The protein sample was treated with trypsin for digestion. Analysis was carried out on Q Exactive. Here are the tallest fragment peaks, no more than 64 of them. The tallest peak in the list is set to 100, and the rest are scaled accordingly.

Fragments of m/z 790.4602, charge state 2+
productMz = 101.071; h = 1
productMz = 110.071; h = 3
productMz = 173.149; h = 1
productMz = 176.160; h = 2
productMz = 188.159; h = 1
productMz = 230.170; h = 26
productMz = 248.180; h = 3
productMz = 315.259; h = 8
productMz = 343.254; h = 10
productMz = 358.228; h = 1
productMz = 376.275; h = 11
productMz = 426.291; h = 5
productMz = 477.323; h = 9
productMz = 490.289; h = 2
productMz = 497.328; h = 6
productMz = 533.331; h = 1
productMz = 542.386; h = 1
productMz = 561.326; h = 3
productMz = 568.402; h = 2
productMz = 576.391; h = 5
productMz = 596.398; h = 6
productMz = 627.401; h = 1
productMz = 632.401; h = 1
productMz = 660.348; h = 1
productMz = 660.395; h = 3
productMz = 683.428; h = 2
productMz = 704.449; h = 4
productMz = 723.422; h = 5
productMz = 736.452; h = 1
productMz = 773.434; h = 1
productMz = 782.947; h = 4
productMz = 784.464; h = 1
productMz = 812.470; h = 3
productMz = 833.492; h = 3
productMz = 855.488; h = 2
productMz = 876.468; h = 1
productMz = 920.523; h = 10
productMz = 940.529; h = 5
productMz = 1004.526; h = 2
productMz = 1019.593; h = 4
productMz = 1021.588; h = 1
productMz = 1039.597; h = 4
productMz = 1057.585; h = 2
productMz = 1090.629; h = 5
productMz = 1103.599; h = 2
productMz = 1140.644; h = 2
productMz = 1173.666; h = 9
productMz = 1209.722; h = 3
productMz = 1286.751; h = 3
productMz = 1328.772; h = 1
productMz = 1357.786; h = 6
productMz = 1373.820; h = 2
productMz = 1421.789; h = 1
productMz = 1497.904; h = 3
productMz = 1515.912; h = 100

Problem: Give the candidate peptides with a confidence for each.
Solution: [TMT6plex]-LM[Oxidation]AVSEQVTK[TMT6plex] (99%)

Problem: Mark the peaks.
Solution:
376.275 y1
477.323 y2
576.391 y3
704.449 y4
833.492 y5
920.523 y6
1019.593 y7
1090.629 y8
343.254 b1
490.289 b2
561.326 b3
660.395 b4
876.468 b6
1004.526 b7
1103.599 b8
1173.666 y9-CH4SO
426.291 b2-CH4SO
497.328 b3-CH4SO
596.398 b4-CH4SO
683.428 b5-CH4SO
812.470 b6-CH4SO
940.529 b7-CH4SO
1039.597 b8-CH4SO
1140.644 b9-CH4SO
315.259 a1
533.331 a3
632.401 a4
101.071 Imm-Q
230.170 whole tag

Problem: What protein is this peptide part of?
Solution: Thymidine kinase (tdk, P65230), residues 131 to 140.